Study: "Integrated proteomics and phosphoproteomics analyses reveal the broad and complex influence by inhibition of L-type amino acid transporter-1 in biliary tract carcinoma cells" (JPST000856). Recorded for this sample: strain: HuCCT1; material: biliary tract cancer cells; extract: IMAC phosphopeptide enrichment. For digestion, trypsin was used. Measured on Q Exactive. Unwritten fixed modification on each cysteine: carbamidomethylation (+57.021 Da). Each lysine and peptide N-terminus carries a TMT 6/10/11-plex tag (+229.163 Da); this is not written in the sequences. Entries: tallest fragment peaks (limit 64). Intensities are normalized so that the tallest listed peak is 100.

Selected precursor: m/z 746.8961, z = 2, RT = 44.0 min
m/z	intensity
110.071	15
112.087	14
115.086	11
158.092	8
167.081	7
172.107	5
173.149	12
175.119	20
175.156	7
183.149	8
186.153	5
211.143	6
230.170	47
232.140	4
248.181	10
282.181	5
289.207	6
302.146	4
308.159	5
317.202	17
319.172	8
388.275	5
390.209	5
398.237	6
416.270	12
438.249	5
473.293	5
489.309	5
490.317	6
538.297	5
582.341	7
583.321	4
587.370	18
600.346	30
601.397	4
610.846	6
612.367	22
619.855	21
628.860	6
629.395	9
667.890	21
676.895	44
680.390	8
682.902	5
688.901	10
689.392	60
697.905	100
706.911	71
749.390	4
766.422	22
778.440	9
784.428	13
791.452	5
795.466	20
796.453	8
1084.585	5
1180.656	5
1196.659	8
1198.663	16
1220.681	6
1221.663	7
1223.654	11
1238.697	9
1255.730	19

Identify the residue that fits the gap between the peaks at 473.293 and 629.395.
The two peaks differ by 156.102; this matches arginine (R), residue mass 156.101.

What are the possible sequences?
SVGRPS[+79.9663]PLASGR
Estimated confidence: 0.99

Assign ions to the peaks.
112.087 -> imm R-NH3; 158.092 -> y1-NH3; 175.119 -> y1; 230.170 -> cleaved tag; 232.140 -> y2; 282.181 -> internal-PLA; 289.207 -> a1; 302.146 -> y3-NH3; 317.202 -> b1; 319.172 -> y3; 388.275 -> a2; 390.209 -> y4; 398.237 -> b6-H3PO4++; 416.270 -> b2; 473.293 -> b3; 583.321 -> y6-NH3; 600.346 -> y6; 601.397 -> a4; 610.846 -> b11-H3PO4++; 612.367 -> b4-NH3; 629.395 -> b4; 697.905 -> parent-H3PO4++; 766.422 -> y8-H3PO4; 795.466 -> b6-H3PO4